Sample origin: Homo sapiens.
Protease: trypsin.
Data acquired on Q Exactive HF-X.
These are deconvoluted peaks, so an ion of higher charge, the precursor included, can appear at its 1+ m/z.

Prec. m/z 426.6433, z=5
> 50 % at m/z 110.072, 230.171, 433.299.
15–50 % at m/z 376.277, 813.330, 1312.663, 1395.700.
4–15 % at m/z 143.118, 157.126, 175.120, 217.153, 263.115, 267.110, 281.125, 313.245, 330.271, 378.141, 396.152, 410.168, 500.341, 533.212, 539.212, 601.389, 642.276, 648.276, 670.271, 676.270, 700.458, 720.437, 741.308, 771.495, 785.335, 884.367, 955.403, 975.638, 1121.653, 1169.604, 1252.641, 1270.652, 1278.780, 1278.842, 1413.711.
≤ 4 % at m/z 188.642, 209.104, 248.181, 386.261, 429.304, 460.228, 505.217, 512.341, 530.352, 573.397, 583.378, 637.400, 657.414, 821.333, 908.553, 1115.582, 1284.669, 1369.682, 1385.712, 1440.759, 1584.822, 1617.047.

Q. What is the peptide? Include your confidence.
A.
* (+42.01)-THEEHHAAK(+229.16)TLGIGK(+229.16) [0.99]

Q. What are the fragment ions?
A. y2 at 433.299, imm H at 110.072, intact tag at 230.171, y1 at 376.277, b6 at 813.330, b10-18 at 1395.700, b9 at 1312.663, b5 at 676.270, b4 at 539.212, b7 at 884.367, b10 at 1413.711, a6 at 785.335, b2 at 281.125, b3 at 410.168, a5 at 648.276, b2-18 at 263.115, internal HEEH at 533.212, internal HEE at 396.152, y2^2+ at 217.153, internal AAK(+229.16) at 500.341, internal HE at 267.110, b8 at 955.403, internal HEE-18 at 378.141, internal AAK(+229.16)T at 601.389, internal HAAK(+229.16) at 637.400, y1^2+ at 188.642, internal AK(+229.16) at 429.304, internal HA at 209.104, a10 at 1385.712, internal AK(+229.16)T-18 at 512.341, internal AK(+229.16)T at 530.352, a9 at 1284.669

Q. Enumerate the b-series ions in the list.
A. b2, b3, b4, b5, b6, b7, b8, b9 and b10.